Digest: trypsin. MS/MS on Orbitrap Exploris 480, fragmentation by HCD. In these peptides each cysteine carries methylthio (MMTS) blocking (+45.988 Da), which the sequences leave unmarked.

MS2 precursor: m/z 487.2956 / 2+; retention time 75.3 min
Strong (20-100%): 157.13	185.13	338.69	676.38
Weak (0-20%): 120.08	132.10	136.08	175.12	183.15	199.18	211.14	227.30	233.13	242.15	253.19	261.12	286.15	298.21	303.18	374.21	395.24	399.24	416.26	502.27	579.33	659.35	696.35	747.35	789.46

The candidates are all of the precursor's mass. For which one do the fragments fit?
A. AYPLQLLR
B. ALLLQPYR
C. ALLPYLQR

ALLPYLQR (C).

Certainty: firm
Peaks accounted for:
676.38 y5
185.13 b2
157.13 a2
338.69 y5^2
579.33 y4
789.46 y6
416.26 y3
175.12 y1
233.13 int PY-28
261.12 int PY
659.35 y5-17
303.18 y2
298.21 b3
136.08 Y immonium
286.15 y2-17
395.24 y6^2
374.21 int LPY
399.24 y3-17
502.27 int PYLQ
183.15 int LP-28
211.14 int LP
242.15 int LQ